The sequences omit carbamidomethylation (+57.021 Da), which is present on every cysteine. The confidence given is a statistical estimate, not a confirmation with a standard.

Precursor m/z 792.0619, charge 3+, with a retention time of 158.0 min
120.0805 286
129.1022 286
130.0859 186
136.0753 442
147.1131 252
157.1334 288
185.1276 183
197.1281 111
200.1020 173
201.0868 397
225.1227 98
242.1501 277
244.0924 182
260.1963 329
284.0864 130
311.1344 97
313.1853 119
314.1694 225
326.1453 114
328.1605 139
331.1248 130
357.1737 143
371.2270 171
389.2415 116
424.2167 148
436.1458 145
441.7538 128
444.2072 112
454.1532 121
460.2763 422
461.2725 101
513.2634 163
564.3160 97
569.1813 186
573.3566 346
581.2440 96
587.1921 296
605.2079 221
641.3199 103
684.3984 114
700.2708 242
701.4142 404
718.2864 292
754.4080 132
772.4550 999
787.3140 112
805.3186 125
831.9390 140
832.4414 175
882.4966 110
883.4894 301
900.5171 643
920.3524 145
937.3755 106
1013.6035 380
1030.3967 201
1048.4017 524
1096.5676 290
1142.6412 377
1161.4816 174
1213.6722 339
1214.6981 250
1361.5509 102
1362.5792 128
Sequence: EGDSTDLSDQIAELQAQIAELK (99%)
Mods: none
Chemical formula: C99H164N26O41
Calculated monoisotopic mass: 2373.1547 Da
Share of listed intensity explained: 75%
Bonds covered: 16 of 21
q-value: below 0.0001
Observed mass: 2373.164 Da
Specificity: one end was not made by the enzyme
Interpreted peaks: 772.46 -> y7, 900.52 -> y8, 1048.40 -> b10, 460.28 -> y4, 701.41 -> y6, 201.09 -> internal AE, 1013.60 -> y9, 1142.64 -> y10, 573.36 -> y5, 1213.67 -> y11, 260.20 -> y2, 883.49 -> y8-17, 587.19 -> b6-18, 718.29 -> b7, 157.13 -> internal IA-28, 129.10 -> y1-18, 242.15 -> internal QI, 147.11 -> y1, 700.27 -> b7-18, 314.17 -> internal IAE, 605.21 -> b6, 1030.40 -> b10-18, 130.09 -> y1-17, 185.13 -> internal IA, 244.09 -> internal DQ, 1161.48 -> b11, 200.10 -> internal QA, 371.23 -> y3-18, 920.35 -> b9, 357.17 -> internal DQI, 328.16 -> internal QAQ, 331.12 -> internal SDQ, 284.09 -> b3-18, 441.75 -> y8-18(2+), 805.32 -> b8, 313.19 -> internal QIA, 389.24 -> y3, 684.40 -> y6-17, 444.21 -> internal LSDQ, 787.31 -> b8-18, 882.50 -> y8-18, 1361.55 -> b13

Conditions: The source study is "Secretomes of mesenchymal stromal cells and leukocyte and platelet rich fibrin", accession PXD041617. The biological material was derived from Homo sapiens. Recorded for this sample: material: L-PRF conditioned medium; extract: conditioned medium, 3 kDa ultrafiltration. Proteins were cut into peptides with trypsin. Fragmentation by HCD; spectra measured on LTQ Orbitrap Elite.